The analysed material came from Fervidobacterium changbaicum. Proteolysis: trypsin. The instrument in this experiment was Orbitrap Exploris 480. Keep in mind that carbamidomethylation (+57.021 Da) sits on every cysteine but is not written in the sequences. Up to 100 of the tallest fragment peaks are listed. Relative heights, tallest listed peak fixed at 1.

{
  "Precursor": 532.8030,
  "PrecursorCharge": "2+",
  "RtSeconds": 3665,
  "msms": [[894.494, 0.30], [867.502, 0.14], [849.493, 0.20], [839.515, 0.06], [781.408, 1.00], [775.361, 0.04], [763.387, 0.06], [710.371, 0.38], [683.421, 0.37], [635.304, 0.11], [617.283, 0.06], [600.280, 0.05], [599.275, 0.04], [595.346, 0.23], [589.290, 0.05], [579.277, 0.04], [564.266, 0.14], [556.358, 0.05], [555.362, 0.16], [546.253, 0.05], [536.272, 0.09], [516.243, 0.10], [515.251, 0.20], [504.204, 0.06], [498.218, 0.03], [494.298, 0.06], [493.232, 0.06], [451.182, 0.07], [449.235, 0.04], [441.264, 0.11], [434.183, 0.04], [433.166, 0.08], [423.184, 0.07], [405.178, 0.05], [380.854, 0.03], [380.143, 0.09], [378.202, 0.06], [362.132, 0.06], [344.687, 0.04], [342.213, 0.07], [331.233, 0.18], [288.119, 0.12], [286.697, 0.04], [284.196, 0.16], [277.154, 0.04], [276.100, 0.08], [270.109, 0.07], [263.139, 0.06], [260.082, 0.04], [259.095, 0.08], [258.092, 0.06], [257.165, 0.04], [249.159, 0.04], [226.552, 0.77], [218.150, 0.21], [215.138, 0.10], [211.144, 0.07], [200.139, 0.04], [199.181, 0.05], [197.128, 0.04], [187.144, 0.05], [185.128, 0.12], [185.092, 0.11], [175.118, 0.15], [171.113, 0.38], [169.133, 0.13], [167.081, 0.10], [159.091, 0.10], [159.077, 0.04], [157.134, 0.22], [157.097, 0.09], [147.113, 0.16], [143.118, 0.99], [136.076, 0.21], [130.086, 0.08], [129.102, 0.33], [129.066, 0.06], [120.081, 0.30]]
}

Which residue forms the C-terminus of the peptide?
K, lysine.

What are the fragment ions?
147.113 y(1), 218.150 y(2), 331.233 y(3), 494.298 y(4), 595.346 y(5), 710.371 y(6), 781.408 y(7), 894.494 y(8), 171.113 b(2), 284.196 b(3), 129.102 y(1)-H2O, 130.086 y(1)-NH3, 200.139 y(2)-H2O, 143.118 a(2), 157.134 internal-IA-CO, 185.128 internal-IA, 249.159 internal-YL-CO, 270.109 internal-ADT-H2O, 277.154 internal-YL, 288.119 internal-ADT, 362.132 internal-DTY-H2O, 378.202 internal-TYL, 380.143 internal-DTY, 451.182 internal-ADTY, 493.232 internal-DTYL, 136.076 immonium Y

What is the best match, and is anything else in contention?
GLIADTYLAK (99%)

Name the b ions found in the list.
b2 and b3.

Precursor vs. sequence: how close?
Calculated m/z 532.8030 implies an error of +0.1 ppm.

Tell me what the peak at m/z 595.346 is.
The ion y(5) gives the peak at m/z 595.346; it corresponds to the last 5 residues (TYLAK), charge 1+.

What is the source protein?
Glycosyltransferase family 2 protein (CBS1_06790, A0ABX5QT46), residues 510 to 519.